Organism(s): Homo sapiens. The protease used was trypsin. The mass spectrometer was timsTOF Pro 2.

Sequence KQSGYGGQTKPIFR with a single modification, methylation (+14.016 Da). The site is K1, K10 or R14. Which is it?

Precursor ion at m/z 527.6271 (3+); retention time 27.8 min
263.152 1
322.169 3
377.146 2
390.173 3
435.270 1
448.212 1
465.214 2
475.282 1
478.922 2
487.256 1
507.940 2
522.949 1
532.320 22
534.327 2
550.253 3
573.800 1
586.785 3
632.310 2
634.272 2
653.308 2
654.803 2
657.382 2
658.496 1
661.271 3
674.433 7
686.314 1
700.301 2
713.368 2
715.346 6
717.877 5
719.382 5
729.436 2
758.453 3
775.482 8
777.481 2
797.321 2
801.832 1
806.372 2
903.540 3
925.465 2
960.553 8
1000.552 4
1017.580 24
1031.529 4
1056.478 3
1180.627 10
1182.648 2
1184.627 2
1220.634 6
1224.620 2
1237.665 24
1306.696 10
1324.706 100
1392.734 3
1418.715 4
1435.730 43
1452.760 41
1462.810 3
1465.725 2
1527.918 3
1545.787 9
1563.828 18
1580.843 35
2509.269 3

So it is K10: KQSGYGGQTK(me)PIFR. The observation of y3 at 435.270, y4 at 532.320 and b11^2 at 573.800 is consistent with K10 and inconsistent with R14. y11 at 1237.665, y12 at 1324.706 and y13 at 1452.760 will fit K10 but will not fit K1.

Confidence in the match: highly likely
Peak identities: 435.27 y3; 532.32 y4; 573.80 b11^2; 674.43 y5; 717.88 y13-H2O^2; 758.45 y6-NH3; 775.48 y6; 806.37 b8; 903.54 y7; 960.55 y8; 1000.55 y9-NH3; 1017.58 y9; 1031.53 b10-H2O; 1180.63 y10; 1220.63 y11-NH3; 1237.67 y11; 1306.70 y12-H2O; 1324.71 y12; 1435.73 y13-NH3; 1452.76 y13; 1580.84 prec